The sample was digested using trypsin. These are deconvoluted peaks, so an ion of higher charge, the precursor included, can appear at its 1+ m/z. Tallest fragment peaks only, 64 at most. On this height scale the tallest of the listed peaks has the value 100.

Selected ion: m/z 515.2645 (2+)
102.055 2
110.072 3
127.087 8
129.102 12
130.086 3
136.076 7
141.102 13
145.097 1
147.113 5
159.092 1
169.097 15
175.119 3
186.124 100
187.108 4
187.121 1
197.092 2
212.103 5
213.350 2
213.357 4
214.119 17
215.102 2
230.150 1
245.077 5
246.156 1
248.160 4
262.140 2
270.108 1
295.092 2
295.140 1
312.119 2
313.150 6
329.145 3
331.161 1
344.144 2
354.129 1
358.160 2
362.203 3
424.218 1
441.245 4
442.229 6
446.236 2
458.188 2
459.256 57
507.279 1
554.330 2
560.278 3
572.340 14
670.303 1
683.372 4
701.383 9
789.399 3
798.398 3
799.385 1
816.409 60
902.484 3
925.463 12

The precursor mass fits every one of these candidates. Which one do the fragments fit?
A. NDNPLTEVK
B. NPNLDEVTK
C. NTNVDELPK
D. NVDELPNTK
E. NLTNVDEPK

Candidate D.

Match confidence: confident, 99%
Peak labels: 102.055 = immonium E, 129.102 = y1-H2O, 130.086 = y1-NH3, 147.113 = y1, 186.124 = a2, 187.108 = internal VD-CO, 197.092 = b2-NH3, 212.103 = internal PN, 214.119 = b2, 215.102 = internal VD, 230.150 = y2-H2O, 245.077 = internal DE, 248.160 = y2, 295.140 = internal PNT-H2O, 312.119 = b3-NH3, 313.150 = internal PNT, 329.145 = b3, 344.144 = internal VDE, 358.160 = internal DEL, 362.203 = y3, 441.245 = y4-H2O, 442.229 = y4-NH3, 458.188 = b4, 459.256 = y4, 554.330 = y5-H2O, 572.340 = y5, 683.372 = y6-H2O, 701.383 = y6, 798.398 = y7-H2O, 799.385 = y7-NH3, 816.409 = y7